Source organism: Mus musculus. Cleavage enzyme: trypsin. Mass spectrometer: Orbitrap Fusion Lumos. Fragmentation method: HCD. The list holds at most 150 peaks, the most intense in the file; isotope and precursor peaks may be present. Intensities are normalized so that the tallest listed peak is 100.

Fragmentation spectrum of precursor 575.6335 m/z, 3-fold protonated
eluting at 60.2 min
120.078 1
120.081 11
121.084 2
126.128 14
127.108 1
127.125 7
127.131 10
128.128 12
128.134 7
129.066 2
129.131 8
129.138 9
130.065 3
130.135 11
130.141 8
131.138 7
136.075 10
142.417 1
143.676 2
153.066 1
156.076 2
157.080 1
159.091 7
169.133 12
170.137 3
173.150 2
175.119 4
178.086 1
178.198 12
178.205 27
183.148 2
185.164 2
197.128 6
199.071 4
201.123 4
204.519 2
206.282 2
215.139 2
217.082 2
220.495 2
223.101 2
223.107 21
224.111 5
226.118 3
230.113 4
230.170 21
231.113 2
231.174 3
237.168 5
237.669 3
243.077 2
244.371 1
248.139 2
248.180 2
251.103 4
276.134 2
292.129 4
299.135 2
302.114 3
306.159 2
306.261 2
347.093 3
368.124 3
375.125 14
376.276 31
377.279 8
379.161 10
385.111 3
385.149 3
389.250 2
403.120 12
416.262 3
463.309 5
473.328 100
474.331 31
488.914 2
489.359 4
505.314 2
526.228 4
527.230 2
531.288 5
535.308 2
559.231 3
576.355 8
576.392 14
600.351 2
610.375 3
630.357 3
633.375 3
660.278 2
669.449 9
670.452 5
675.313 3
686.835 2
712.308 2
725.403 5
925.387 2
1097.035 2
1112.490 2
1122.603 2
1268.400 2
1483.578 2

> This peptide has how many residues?
A total of 12 residues.

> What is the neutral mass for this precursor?
It is 1723.879 Da, since (m/z − 1.00728) × 3 gives that value.

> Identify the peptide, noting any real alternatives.
#1 SYQFWDTQPVPK[TMT6plex], 99%

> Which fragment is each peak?
120.081 [imm. F]; 121.084 [imm. F isotope]; 126.128 [tag reporter]; 127.125 [tag reporter]; 127.131 [tag reporter]; 128.128 [tag reporter]; 128.134 [tag reporter]; 129.131 [tag reporter]; 129.138 [tag reporter]; 130.135 [tag reporter]; 130.141 [tag reporter]; 131.138 [tag reporter]; 136.075 [imm. Y]; 159.091 [imm. W]; 169.133 [int. PV-CO]; 170.137 [int. PV-CO isotope]; 197.128 [int. PV]; 199.071 [int. DT-H2O]; 217.082 [int. DT]; 223.107 [a2]; 224.111 [a2 isotope]; 226.118 [int. QP]; 230.113 [int. TQ]; 230.170 [cleaved tag]; 231.174 [cleaved tag isotope]; 237.168 [y2++]; 237.669 [y2++ isotope]; 248.139 [int. QF-CO]; 251.103 [b2]; 276.134 [int. QF]; 292.129 [int. YQ]; 302.114 [int. WD]; 376.276 [y1]; 377.279 [y1 isotope]; 379.161 [b3]; 473.328 [y2]; 474.331 [y2 isotope]; 526.228 [b4]; 527.230 [b4 isotope]; 669.449 [y4]; 670.452 [y4 isotope]; 712.308 [b5]

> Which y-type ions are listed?
y1, y2 and y4.